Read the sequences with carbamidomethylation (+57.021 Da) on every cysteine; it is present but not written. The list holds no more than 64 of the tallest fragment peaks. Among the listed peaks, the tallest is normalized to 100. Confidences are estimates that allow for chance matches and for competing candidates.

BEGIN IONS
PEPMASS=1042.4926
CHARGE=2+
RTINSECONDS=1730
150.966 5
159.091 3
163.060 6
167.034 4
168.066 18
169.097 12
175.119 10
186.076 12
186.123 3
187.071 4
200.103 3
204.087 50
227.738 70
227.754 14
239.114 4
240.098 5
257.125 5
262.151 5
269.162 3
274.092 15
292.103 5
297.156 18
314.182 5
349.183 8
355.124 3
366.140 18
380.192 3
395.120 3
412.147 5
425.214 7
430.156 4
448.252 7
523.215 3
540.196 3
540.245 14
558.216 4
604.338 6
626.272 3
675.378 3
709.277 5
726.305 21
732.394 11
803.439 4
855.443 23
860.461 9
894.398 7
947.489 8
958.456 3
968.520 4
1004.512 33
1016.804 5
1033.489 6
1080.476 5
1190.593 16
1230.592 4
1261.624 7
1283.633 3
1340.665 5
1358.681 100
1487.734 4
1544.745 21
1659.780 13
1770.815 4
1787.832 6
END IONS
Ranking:
1) PAQQDGEPAWGSGAGAGVVSSR [99%]
Modified residues: none; Elemental formula: C87H134N28O32; Theoretical neutral mass: 2082.9719 Da; Precursor error: -0.6 ppm; Backbone bonds with an ion: 19 of 21; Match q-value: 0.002; Precursor neutral mass: 2082.971 Da; Residues whose order the peaks leave open: P1-A2, G17-V18
Assignments: 159.091 imm W; 169.097 b2; 175.119 y1; 187.071 int(GE); 200.103 int(AQ); 257.125 int(QQ); 262.151 y2; 269.162 a3; 297.156 b3; 349.183 y3; 425.214 b4; 430.156 int(QDGE); 448.252 y4; 523.215 b5-17; 540.245 b5; 604.338 y6; 675.378 y7; 709.277 b7-17; 726.305 b7; 732.394 y8; 803.439 y9; 860.461 y10; 894.398 b9; 947.489 y11; 958.456 y20^2; 1004.512 y12; 1033.489 precursor-18^2; 1080.476 b10; 1190.593 y13; 1261.624 y14; 1340.665 y15-18; 1358.681 y15; 1487.734 y16; 1544.745 y17; 1659.780 y18; 1770.815 y19-17; 1787.832 y19

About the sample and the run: Proteins were digested with trypsin. Fragmented using HCD.